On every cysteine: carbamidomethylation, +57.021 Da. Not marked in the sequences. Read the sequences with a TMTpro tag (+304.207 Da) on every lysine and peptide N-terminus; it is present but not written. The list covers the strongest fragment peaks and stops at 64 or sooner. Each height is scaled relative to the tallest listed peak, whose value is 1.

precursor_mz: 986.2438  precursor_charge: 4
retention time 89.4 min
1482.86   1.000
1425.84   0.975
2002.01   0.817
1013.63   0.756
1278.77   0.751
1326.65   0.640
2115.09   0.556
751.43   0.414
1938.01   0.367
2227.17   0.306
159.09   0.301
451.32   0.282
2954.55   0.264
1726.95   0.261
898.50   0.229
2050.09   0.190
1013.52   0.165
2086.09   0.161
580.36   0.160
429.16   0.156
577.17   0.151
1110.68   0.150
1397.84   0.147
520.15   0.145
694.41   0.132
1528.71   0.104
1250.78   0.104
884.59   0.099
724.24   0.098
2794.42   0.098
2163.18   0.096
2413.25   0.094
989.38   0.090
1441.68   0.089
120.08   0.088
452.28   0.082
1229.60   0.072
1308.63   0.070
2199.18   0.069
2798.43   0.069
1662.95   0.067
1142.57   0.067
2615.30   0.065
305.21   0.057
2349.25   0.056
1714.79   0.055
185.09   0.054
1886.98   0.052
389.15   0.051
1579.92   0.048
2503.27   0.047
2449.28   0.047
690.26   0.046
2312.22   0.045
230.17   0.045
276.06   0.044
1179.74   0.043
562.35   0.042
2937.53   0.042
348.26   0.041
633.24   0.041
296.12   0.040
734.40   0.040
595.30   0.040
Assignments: 451.32 (y1+ +K), 580.36 (y2+ +E), 694.41 (y3+ +N), 751.43 (y4+ +G), 898.50 (y5+ +F), 1013.52 (y6+ +D), 1142.57 (y7+ +E), 1229.60 (y8+ +S), 1326.65 (y9+ +P), 1441.68 (y10+ +D), 1528.71 (y11+ +S), 1714.79 (y12+ +W), 452.28 (b1+ +F), 884.59 (b2+ +K), 1013.63 (b3+ +E), 1110.68 (b4+ +P), 1278.77 (b6+ +PA), 1425.84 (b7+ +F), 1482.86 (b8+ +G), 1579.92 (b9+ +P), 1726.95 (b10+ +M[+15.9949]), 1886.98 (b11+ +C), 2002.01 (b12+ +D), 2115.09 (b13+ +L), 562.35 (y2-H2O+), 734.40 (y4-NH3+), 1308.63 (y9-H2O+), 1662.95 (b10-CH4SO+), 1938.01 (b12-CH4SO+), 1250.78 (a6+), 1397.84 (a7+), 185.09 (int PS), 276.06 (int CD), 389.15 (int CDL), 429.16 (int DPSE), 520.15 (int PM[+15.9949]CD), 633.24 (int PM[+15.9949]CDL), 120.08 (imm(F)), 159.09 (imm(W)), 305.21 (whole tag)
Proposed sequence: FKEPPAFGPM[+15.9949]CDLLWSDPSEDFGNEK
Conf.: very strong
Mods: oxidation on M10; Molecular formula: C160[13C]21H268N34[15N]6O53S2; Calculated mass: 3940.9473 Da; Share of listed intensity explained: 81%; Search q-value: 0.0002; Precursor neutral mass: 3940.946 Da

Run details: The biological source of the sample is Rattus norvegicus. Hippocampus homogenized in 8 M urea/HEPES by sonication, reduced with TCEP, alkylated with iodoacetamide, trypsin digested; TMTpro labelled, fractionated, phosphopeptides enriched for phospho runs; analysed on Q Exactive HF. The sample: material: hippocampus; time: aged (70 weeks old at start); tmt mix: ethanol gavage and water gavage rats; fraction: 4. Digestion of the proteins employed trypsin. The spectra were recorded on Q Exactive HF.